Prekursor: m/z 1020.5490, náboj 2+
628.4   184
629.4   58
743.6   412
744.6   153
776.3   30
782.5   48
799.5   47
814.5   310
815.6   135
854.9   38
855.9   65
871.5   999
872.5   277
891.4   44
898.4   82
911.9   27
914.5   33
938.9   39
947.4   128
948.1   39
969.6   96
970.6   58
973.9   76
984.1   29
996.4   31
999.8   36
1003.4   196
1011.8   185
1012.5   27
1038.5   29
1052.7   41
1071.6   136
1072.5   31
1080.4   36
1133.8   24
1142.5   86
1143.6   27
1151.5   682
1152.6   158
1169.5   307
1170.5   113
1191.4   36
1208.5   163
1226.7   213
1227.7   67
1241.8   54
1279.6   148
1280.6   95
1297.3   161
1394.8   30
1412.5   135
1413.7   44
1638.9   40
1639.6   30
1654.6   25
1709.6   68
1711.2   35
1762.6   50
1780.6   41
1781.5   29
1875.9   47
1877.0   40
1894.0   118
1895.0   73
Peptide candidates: {"SDIVVDGLVATVGADPEAAIK": "99%"}
Precursor error: +2.3 ppm
Matched intensity: 78%
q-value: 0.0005
Measured neutral mass: 2039.083 Da
Order taken from the database: S1-L8, T11-V12, P16-E17, A18-I20
Annotated peaks:
y6+	628.4
y7+	743.6
y8+	814.5
y9+	871.5
y11+	1071.6
y12+	1142.5
y13+	1241.8
b8+	799.5
b9+	898.4
b10+	969.6
b12+	1169.5
b13+	1226.7
b15+	1412.5
b17+	1638.9
b20+	1894.0
b11-H2O+	1052.7
b12-H2O+	1151.5
b13-H2O+	1208.5
b14-H2O+	1279.6
b20-H2O+	1875.9
precursor-H2O++	1011.8
y7+ iso1	744.6
y8+ iso1	815.6
y9+ iso1	872.5
y11+ iso1	1072.5
y12+ iso1	1143.6
b12-H2O+ iso1	1152.6
b12+ iso1	1170.5
b13+ iso1	1227.7
b14-H2O+ iso1	1280.6
b15+ iso1	1413.7
b20-H2O+ iso1	1877.0
b20+ iso1	1895.0

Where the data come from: Proteolysis: trypsin. Dissociation method: CID. Fragment masses are of low resolution, good to about 0.5 m/z.